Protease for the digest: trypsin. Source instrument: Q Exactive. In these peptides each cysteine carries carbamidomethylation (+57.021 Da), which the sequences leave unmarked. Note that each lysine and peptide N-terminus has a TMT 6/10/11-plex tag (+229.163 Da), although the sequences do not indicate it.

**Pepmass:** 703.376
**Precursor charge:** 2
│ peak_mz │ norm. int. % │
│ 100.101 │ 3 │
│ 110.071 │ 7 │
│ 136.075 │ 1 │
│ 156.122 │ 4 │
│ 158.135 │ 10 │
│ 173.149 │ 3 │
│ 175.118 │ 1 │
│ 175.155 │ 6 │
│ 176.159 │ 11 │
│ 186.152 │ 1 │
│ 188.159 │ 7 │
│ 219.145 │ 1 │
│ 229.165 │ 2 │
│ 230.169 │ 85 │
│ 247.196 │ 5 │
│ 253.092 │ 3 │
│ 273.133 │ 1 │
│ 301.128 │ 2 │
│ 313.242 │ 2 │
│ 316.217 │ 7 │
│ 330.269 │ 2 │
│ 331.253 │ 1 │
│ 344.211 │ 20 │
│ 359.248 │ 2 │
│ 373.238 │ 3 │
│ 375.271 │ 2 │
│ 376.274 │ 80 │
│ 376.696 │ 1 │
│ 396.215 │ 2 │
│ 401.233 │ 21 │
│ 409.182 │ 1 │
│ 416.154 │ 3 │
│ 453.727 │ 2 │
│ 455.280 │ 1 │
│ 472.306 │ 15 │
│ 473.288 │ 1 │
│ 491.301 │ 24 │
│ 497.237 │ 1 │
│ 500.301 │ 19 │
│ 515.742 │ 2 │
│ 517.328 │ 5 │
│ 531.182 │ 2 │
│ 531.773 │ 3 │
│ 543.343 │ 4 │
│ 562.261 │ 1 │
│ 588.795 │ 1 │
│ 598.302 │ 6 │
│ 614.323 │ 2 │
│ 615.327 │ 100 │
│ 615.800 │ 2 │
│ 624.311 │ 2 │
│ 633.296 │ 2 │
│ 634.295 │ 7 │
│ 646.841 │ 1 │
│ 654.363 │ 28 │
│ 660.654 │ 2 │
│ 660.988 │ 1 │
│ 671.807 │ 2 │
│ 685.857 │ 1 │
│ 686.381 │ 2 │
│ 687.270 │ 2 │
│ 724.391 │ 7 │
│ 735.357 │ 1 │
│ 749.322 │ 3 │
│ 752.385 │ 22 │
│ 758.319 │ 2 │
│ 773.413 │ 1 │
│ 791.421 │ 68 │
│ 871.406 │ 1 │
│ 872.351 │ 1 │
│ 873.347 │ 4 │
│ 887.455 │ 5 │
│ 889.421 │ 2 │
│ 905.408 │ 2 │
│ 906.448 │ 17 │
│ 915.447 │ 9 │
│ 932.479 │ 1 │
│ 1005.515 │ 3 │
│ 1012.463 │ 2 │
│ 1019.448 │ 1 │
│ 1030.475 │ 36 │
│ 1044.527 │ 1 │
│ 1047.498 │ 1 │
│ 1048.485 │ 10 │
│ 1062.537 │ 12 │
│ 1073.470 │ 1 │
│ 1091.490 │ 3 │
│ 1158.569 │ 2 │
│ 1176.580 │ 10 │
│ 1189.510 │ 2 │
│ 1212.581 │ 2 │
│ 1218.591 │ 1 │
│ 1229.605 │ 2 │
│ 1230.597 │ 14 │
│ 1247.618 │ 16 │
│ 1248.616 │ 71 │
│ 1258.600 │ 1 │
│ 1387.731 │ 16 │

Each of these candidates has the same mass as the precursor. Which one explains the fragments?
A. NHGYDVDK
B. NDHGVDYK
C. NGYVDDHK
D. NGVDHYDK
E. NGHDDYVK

(D)

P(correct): 99%
Identified fragments: 110.071 [H immonium], 136.075 [Y immonium], 230.169 [cleaved tag], 253.092 [internal-DH], 273.133 [internal-HY-CO], 301.128 [internal-HY], 316.217 [a1], 344.211 [b1], 359.248 [y1-NH3], 373.238 [a2], 376.274 [y1], 376.696 [b5²⁺], 396.215 [y4²⁺], 401.233 [b2], 409.182 [internal-GVDH], 416.154 [internal-DHY], 453.727 [y5²⁺], 472.306 [a3], 473.288 [y2-H2O], 491.301 [y2], 500.301 [b3], 515.742 [b7²⁺], 531.182 [internal-DHYD], 531.773 [y7²⁺], 598.302 [b4-NH3], 615.327 [b4], 654.363 [y3], 724.391 [a5], 735.357 [b5-NH3], 752.385 [b5], 773.413 [y4-H2O], 791.421 [y4], 887.455 [a6], 889.421 [y5-NH3], 906.448 [y5], 915.447 [b6], 1005.515 [y6], 1012.463 [b7-H2O], 1030.475 [b7], 1044.527 [y7-H2O], 1062.537 [y7]